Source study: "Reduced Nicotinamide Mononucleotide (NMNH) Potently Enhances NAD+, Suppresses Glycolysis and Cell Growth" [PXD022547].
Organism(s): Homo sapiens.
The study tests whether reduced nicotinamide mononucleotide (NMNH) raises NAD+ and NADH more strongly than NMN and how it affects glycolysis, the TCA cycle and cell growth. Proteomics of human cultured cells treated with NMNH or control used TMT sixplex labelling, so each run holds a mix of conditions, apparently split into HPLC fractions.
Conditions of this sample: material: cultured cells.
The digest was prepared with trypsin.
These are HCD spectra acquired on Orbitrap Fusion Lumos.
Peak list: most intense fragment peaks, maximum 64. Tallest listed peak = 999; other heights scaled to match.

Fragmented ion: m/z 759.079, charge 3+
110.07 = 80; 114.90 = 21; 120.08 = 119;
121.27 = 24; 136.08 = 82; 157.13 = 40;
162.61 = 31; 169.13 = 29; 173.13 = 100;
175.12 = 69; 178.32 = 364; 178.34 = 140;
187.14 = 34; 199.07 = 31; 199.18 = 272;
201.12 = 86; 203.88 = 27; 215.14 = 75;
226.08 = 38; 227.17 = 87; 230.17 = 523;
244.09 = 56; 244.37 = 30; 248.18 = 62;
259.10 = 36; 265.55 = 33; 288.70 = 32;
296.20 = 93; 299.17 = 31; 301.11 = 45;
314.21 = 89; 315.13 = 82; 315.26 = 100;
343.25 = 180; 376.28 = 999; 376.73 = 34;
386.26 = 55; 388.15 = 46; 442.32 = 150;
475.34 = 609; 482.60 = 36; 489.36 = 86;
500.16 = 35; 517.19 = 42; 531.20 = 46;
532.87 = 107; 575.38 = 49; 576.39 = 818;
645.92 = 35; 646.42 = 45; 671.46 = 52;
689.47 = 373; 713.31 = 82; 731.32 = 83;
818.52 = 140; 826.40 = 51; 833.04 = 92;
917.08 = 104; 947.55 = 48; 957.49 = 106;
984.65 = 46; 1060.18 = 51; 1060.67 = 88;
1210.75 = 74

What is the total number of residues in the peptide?
Peptide length = 19 residues.

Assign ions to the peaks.
376.28 = y1; 475.34 = y2; 576.39 = y3; 288.70 = y3++; 689.47 = y4; 818.52 = y5; 947.55 = y6; 227.17 = b2; 314.21 = b3; 957.49 = b9; 671.46 = y4-H2O; 296.20 = b3-H2O; 199.18 = a2; 173.13 = internal-IS-CO; 187.14 = internal-LT-CO; 201.12 = internal-IS; 215.14 = internal-LT; 226.08 = internal-EN-H2O; 244.09 = internal-EN; 299.17 = internal-NAL; 301.11 = internal-GNE; 315.13 = internal-ENA; 388.15 = internal-SGNE; 230.17 = cleaved tag

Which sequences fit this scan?
LISLTDENALSGNEELTVK(tmt)
Est. probability: 0.99

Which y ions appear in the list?
y1, y2, y3, y4, y5 and y6.

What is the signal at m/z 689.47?
m/z 689.47 corresponds to y4, i.e. the last 4 residues (LTVK), charge 1+.

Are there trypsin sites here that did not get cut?
Count: 0.

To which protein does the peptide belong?
Endoplasmin (HSP90B1, P14625), residues 117 to 135.